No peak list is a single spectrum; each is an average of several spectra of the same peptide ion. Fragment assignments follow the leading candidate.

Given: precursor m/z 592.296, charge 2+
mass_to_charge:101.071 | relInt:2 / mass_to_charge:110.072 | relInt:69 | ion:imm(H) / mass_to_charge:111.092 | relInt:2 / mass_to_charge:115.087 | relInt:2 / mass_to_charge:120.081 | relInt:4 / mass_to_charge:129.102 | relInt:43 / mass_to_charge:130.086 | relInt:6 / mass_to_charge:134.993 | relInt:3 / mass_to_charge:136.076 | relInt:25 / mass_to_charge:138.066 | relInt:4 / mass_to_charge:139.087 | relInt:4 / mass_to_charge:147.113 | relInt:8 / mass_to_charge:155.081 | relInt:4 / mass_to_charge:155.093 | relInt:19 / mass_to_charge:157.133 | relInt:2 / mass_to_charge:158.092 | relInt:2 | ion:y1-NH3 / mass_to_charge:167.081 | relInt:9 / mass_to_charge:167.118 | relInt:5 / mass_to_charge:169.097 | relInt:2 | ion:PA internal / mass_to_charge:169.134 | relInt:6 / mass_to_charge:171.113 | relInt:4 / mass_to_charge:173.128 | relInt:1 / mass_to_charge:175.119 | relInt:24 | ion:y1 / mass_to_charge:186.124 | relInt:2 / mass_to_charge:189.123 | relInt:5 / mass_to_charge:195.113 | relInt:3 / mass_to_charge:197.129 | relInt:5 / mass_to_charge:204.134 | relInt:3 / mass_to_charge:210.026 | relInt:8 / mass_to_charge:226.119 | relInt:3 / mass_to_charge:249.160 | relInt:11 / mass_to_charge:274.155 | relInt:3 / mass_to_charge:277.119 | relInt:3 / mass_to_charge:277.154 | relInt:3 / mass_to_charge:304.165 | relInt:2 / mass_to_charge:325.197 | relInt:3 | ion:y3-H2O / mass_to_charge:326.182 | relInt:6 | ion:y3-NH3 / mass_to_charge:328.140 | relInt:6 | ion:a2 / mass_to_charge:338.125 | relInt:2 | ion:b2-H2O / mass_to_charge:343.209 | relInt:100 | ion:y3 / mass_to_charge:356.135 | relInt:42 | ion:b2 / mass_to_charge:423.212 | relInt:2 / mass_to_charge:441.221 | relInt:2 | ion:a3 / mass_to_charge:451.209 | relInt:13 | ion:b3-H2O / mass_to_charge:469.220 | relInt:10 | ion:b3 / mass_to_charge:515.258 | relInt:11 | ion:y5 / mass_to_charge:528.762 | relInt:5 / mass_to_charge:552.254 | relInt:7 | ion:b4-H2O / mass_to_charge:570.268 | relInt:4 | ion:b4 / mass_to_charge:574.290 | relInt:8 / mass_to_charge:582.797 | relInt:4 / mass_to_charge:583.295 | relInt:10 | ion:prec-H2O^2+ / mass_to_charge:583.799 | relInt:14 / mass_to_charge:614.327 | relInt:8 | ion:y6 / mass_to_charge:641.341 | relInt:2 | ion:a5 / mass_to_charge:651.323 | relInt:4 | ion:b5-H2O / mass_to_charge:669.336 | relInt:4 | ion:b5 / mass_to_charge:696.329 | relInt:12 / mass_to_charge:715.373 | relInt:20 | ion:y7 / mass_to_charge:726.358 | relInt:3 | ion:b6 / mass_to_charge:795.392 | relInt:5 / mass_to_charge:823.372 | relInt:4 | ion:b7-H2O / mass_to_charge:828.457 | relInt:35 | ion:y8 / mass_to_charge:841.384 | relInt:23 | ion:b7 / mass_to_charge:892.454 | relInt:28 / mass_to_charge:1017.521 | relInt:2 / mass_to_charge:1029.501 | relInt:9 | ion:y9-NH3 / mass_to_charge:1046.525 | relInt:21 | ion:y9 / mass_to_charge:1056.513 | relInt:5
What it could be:
1. HW(diox)LTVGDPAR (confidence 99%)
Matched intensity: 60%

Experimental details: Source organism: Escherichia coli. The method of fragmentation was HCD.